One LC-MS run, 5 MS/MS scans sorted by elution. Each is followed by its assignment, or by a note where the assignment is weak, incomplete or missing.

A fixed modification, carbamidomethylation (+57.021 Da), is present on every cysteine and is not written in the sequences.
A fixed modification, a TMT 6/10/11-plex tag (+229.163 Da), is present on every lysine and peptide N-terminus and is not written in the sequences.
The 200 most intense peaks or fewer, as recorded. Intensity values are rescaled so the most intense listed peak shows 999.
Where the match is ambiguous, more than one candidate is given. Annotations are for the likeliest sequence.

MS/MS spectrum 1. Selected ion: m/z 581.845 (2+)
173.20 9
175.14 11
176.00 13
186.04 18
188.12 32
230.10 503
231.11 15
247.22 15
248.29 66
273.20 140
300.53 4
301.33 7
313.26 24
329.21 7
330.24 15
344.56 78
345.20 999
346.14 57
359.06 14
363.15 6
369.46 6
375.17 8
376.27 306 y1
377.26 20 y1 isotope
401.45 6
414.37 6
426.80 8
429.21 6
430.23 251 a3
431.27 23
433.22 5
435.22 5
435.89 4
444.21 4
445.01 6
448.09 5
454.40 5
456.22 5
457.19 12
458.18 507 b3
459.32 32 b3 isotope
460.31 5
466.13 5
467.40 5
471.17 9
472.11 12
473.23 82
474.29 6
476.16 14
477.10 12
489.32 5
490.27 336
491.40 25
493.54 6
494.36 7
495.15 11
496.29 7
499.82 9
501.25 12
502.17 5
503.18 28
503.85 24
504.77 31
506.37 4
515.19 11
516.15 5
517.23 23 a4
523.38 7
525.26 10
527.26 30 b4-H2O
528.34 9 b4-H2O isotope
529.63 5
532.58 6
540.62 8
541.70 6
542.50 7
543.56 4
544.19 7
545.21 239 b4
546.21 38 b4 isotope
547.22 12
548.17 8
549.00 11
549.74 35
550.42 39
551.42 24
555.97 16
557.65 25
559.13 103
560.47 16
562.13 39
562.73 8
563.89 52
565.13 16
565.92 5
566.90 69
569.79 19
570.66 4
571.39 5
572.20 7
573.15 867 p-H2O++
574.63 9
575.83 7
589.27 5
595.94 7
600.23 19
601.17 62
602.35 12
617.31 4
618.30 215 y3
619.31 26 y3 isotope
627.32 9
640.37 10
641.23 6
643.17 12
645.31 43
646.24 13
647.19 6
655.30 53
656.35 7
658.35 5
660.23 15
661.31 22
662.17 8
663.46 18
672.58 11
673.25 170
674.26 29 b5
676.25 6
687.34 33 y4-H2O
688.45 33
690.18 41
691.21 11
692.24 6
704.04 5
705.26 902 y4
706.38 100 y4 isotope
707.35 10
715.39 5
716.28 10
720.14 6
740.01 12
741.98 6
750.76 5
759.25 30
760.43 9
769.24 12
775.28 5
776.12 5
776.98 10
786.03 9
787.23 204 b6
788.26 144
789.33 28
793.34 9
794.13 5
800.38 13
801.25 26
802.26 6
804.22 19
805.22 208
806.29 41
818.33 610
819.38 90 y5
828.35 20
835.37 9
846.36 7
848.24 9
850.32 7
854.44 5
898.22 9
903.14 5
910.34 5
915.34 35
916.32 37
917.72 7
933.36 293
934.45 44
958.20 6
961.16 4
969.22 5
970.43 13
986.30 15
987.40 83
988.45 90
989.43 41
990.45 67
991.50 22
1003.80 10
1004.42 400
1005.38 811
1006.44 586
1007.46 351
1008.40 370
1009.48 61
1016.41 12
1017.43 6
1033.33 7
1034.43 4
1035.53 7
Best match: GGNSEIK
Match confidence: 40%

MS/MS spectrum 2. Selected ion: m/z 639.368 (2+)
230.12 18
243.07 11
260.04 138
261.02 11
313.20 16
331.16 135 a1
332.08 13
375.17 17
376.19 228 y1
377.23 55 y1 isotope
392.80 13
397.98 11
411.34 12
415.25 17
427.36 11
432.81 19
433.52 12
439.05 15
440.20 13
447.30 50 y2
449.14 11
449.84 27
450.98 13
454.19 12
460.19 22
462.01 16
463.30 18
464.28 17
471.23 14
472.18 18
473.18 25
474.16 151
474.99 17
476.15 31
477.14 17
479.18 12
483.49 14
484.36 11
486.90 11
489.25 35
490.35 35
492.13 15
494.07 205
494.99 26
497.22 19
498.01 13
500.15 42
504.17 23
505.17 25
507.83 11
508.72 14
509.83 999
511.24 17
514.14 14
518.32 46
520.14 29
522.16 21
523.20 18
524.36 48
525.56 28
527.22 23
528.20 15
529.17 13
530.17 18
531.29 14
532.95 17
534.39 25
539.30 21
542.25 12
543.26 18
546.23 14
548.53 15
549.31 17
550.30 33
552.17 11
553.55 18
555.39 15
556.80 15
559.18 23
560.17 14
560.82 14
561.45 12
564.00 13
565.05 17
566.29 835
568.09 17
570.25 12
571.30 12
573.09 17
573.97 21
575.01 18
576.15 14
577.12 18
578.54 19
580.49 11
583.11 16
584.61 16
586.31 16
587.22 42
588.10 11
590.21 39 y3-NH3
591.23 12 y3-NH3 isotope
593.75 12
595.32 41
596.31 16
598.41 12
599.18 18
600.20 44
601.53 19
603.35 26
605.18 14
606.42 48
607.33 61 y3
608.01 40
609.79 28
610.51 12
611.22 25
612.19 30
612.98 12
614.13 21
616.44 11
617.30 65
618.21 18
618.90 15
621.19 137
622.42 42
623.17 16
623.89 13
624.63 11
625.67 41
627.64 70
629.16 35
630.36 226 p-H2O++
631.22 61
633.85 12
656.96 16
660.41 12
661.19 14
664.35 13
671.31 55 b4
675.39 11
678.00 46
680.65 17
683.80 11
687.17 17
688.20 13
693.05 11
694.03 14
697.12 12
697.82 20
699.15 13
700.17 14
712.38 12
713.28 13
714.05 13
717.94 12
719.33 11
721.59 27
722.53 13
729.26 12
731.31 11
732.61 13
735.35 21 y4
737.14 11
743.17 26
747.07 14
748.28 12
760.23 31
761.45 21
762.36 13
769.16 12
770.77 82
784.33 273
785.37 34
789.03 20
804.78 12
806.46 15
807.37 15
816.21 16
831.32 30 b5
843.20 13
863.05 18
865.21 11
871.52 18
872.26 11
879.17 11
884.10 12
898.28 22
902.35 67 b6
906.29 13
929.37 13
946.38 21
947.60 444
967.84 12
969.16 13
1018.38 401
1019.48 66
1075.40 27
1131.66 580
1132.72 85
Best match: ELAQCAK
Match confidence: 60%

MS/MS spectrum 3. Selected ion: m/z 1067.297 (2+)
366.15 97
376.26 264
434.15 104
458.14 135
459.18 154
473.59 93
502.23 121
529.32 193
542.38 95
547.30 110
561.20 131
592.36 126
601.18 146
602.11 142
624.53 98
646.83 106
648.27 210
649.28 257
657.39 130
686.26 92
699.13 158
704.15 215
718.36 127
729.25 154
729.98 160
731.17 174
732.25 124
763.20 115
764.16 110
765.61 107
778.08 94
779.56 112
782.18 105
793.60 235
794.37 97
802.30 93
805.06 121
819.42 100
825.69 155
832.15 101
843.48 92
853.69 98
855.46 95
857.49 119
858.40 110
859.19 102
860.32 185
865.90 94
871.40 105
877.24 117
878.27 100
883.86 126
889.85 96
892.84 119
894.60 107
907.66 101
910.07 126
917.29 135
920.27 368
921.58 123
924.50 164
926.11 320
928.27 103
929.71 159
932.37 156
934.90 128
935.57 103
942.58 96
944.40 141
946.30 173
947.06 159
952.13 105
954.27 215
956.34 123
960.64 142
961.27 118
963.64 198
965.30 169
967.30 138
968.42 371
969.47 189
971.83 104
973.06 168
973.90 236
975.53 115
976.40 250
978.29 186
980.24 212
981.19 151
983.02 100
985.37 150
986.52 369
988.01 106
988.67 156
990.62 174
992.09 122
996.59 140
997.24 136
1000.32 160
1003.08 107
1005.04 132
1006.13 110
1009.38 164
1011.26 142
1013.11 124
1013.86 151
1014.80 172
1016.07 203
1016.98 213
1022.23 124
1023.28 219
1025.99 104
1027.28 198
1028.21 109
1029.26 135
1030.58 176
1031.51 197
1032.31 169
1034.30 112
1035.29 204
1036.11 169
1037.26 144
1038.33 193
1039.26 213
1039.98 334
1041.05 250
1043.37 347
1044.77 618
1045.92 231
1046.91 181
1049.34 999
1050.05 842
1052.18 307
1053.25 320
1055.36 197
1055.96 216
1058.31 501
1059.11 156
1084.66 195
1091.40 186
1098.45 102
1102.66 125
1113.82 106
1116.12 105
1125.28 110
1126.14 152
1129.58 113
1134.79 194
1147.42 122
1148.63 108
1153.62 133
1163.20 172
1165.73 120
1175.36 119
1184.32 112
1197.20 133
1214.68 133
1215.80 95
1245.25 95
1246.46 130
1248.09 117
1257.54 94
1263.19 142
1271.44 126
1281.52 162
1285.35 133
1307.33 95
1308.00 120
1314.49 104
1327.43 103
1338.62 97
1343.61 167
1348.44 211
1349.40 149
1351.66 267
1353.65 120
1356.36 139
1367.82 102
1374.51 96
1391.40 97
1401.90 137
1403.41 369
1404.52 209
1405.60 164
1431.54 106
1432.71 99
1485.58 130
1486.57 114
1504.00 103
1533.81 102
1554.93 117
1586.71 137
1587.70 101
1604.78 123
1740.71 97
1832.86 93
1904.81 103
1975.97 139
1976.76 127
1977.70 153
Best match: unknown

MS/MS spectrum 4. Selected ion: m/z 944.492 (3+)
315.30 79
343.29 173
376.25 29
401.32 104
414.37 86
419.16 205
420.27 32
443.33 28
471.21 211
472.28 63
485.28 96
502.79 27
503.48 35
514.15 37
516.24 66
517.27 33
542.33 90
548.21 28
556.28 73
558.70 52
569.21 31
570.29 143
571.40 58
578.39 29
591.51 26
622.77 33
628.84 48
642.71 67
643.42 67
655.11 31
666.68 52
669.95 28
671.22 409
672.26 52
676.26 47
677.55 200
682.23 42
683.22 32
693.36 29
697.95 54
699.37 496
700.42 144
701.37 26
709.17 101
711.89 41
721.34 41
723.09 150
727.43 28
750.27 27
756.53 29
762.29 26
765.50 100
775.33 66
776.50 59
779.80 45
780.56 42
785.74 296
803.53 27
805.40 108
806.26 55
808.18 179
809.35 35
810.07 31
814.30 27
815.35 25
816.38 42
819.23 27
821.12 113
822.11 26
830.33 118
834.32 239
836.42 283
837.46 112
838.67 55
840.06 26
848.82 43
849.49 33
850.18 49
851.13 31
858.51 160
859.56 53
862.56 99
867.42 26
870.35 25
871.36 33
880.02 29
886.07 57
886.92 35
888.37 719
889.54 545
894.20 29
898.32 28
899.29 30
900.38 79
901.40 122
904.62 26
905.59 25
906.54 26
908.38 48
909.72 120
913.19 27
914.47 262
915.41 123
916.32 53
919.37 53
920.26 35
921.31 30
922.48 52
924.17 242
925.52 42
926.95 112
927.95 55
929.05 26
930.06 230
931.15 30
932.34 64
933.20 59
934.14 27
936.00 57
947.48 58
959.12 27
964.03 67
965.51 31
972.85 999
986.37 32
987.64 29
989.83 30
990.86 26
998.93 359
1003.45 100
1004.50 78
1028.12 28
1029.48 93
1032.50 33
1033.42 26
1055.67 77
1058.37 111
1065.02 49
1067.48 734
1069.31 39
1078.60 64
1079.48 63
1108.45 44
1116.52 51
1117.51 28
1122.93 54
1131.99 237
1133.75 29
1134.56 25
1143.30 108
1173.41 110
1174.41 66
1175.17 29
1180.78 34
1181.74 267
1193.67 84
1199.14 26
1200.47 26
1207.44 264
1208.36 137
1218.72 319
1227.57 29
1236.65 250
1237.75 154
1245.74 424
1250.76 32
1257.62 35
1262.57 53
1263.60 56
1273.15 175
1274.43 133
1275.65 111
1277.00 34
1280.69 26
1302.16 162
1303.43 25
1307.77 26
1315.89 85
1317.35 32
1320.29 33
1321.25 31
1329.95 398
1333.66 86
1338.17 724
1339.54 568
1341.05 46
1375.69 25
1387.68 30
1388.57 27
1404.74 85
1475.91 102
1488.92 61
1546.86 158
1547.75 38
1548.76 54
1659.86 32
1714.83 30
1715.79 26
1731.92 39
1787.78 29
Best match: none found

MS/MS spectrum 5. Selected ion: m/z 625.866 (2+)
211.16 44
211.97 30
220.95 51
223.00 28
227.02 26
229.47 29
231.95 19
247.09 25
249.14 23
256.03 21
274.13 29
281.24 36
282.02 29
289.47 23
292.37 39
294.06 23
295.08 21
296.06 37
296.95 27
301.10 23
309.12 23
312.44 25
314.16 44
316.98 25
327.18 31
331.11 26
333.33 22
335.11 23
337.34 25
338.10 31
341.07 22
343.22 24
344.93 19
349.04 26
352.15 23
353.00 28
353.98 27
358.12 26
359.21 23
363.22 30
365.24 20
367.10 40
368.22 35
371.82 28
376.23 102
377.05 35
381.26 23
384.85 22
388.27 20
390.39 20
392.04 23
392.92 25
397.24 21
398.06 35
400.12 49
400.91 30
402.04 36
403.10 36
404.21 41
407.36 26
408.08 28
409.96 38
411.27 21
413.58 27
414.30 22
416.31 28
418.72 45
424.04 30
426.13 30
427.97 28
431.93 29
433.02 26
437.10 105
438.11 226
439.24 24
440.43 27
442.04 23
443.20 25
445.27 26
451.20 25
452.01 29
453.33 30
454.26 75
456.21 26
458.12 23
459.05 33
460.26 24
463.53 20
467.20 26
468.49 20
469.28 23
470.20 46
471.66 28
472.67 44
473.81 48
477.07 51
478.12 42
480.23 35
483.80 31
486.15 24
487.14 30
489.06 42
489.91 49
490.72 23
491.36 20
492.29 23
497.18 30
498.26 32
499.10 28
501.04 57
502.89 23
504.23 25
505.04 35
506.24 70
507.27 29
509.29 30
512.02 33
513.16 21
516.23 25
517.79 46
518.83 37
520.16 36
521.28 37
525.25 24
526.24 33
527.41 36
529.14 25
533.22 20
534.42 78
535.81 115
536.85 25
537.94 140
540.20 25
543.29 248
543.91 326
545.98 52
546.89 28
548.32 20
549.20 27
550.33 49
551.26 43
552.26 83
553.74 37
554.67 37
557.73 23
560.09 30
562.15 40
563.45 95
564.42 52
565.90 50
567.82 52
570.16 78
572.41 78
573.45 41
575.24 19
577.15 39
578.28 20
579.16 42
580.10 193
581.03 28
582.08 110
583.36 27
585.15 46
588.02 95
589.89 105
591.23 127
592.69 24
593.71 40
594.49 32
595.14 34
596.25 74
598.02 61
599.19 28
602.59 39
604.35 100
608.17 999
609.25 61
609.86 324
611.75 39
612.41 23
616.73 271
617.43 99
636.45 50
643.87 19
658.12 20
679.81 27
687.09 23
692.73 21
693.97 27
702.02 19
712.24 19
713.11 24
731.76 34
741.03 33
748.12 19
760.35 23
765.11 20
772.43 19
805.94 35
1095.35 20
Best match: none found

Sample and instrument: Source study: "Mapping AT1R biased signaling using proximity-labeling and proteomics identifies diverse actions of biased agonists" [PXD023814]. Species: Homo sapiens. The sample: material: cells (streptavidin-enriched proximity-labeled proteins); genotype: doxycycline-inducible AT1R-APEX overexpression; extract: biotin-streptavidin enrichment; method: TMT multiplexed labeling, Orbitrap. Peptides were produced with trypsin as the protease. Fragmentation = CID. Low-resolution MS/MS; allow 0.5 m/z on fragment masses.